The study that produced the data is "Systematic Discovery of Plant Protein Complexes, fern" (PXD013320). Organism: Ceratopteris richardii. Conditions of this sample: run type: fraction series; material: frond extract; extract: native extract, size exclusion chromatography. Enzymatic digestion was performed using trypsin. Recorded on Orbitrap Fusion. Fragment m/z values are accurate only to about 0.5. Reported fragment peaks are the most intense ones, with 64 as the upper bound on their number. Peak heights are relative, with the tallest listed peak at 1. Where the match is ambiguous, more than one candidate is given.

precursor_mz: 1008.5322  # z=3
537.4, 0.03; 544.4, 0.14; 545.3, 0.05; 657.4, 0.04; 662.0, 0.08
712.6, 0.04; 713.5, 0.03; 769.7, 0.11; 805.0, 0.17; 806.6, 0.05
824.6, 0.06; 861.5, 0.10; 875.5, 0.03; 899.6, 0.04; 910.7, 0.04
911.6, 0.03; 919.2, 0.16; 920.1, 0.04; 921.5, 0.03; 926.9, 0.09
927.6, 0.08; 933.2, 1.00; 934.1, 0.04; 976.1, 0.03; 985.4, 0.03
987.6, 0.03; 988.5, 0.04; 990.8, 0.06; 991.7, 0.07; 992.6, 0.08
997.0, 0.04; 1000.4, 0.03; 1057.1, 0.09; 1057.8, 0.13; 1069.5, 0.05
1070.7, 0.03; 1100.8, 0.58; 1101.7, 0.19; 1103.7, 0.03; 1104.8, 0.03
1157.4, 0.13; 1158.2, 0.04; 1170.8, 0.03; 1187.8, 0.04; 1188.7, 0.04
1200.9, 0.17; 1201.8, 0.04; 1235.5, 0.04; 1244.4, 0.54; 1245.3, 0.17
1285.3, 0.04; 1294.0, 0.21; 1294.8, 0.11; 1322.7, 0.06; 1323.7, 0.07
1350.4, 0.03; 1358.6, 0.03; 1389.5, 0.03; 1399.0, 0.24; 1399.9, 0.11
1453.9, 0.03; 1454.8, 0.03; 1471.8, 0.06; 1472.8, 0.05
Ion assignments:
| m/z | ion |
|---|---|
| 537.4 | b5 |
| 662.0 | y13++ |
| 712.6 | y14++ |
| 769.7 | y15++ |
| 805.0 | y16++ |
| 824.6 | b8 |
| 861.5 | y17++ |
| 919.2 | y18++ |
| 927.6 | y8 |
| 933.2 | y27+++ |
| 1000.4 | y19++ |
| 1057.1 | y20++ |
| 1069.5 | y10 |
| 1070.7 | y10 isotope |
| 1100.8 | y21++ |
| 1157.4 | y22++ |
| 1187.8 | b11 |
| 1200.9 | y23++ |
| 1244.4 | y24++ |
| 1294.0 | y25++ |
| 1322.7 | y13 |
| 1350.4 | y26++ |
| 1399.0 | y27++ |
Putative peptide: LNPLVSSLSLYDIANTPGVAADVSHVNTR
Match confidence: confident
Mods: none
Formula: C132H215N37O44
Monoisotopic mass: 3022.5724 Da
Mass error: +0.8 ppm
Bond coverage: 17 of 28
Neutral mass: 3022.575 Da
Order not shown by the fragments: L1-N2, P17-V19, D22-R29